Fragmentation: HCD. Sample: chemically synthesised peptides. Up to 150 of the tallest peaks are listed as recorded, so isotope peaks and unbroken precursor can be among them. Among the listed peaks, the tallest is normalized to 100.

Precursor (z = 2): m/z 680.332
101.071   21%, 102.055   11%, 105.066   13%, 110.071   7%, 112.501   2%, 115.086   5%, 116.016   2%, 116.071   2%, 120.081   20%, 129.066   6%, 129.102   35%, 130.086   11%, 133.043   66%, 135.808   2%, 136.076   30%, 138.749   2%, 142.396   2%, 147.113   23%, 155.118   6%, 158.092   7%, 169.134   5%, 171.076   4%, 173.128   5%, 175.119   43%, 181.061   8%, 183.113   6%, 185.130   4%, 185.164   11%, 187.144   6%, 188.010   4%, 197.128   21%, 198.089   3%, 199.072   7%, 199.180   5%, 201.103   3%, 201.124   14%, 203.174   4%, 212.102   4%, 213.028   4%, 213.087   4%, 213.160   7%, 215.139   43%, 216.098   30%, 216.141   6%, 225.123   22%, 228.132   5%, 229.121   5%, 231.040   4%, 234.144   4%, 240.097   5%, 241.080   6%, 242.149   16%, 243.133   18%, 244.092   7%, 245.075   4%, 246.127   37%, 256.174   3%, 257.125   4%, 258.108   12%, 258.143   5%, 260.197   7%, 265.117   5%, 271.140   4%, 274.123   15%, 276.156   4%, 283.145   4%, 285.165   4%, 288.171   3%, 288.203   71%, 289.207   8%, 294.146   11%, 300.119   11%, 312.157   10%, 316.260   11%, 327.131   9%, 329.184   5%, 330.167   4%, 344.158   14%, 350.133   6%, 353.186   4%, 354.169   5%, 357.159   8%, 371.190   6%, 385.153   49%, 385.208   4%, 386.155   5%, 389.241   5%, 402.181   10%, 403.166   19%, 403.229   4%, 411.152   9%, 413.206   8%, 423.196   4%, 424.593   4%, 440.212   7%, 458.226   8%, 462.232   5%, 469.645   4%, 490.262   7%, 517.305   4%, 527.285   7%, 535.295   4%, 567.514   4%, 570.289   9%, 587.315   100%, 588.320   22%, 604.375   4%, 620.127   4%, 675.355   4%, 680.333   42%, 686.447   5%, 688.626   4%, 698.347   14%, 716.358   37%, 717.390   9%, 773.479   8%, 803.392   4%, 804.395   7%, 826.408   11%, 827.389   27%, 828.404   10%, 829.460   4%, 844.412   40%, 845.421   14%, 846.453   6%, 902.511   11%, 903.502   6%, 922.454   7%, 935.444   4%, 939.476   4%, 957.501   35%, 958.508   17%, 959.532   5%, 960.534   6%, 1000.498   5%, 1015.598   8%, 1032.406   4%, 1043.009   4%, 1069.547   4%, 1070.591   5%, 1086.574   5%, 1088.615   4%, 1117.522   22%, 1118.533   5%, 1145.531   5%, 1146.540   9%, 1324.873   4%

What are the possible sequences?
- ELC[Carbamidomethyl]LQEPSDLR | 0.99

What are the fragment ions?
y(1) at 175.119, y(2) at 288.203, y(3) at 403.229, y(4) at 490.262, y(5) at 587.315, y(6) at 716.358, y(7) at 844.412, y(8) at 957.501, y(9) at 1117.522, b(2) at 243.133, b(3) at 403.166, y(1)-NH3 at 158.092, y(5)-NH3 at 570.289, y(6)-H2O at 698.347, y(7)-H2O at 826.408, y(7)-NH3 at 827.389, b(2)-H2O at 225.123, b(3)-H2O at 385.153, a(1) at 102.055, a(2) at 215.139, prec++ at 680.333, int. QE-H2O at 240.097, int. LQ at 242.149, int. LC[Carbamidomethyl]-CO at 246.127, int. QE at 258.108, int. LC[Carbamidomethyl] at 274.123, int. PSD at 300.119, int. LQE at 371.190, int. C[Carbamidomethyl]LQ at 402.181, int. PSDL at 413.206, Imm-Q at 101.071, Imm-C(cam) at 133.043, a(2) 13C at 216.141, y(2) 13C at 289.207, b(3)-H2O 13C at 386.155, y(5) 13C at 588.320, y(7) 13C at 845.421, y(8) 13C at 958.508, y(9) 13C at 1118.533

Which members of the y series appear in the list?
y1, y2, y3, y4, y5, y6, y7, y8 and y9.

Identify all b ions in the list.
b2 and b3.

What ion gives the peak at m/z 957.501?
The m/z 957.501 peak is y(8), meaning the last 8 residues (LQEPSDLR), charge 1+.